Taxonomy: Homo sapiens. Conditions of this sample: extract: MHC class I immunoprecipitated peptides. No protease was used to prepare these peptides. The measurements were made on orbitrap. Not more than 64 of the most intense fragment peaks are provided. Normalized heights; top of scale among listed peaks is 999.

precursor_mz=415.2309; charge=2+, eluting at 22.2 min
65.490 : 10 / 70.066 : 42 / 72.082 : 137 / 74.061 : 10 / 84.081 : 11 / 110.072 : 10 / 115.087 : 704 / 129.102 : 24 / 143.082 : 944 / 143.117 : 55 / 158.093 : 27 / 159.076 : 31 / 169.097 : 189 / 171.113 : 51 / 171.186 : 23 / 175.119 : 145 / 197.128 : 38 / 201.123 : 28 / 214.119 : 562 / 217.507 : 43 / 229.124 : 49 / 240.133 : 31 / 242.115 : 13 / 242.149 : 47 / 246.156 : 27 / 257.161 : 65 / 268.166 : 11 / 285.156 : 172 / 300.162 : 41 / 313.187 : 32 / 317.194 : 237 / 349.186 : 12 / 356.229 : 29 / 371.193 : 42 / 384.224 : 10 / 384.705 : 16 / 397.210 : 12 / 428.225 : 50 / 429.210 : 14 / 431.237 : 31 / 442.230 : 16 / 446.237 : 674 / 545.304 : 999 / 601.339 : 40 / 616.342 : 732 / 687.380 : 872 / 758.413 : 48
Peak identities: 175.12 y(1) +R, 246.16 y(2) +A, 317.19 y(3) +A, 446.24 y(4) +E, 545.30 y(5) +V, 616.34 y(6) +A, 687.38 y(7) +A, 758.41 y(8) +A, 143.08 b(2) +AA, 214.12 b(3) +A, 285.16 b(4) +A, 384.22 b(5) +V, 158.09 y(1)-NH3, 428.23 y(4)-H2O, 429.21 y(4)-NH3, 115.09 a(2), 257.16 a(4), 356.23 a(5), 143.12 internal AV-CO, 171.11 internal AV, 242.15 internal AAV, 313.19 internal AAAV, 371.19 internal AAVE, 72.08 V immonium
Match: AAAAVEAAR (prob. 0.99)
Modified residues: none | Formula: C34H60N12O12 | Calculated mass: 828.4454 Da | Precursor mass error: +2.3 ppm | Share of listed intensity explained: 90% | Backbone bonds with an ion: 8 of 8 | Observed mass: 828.447 Da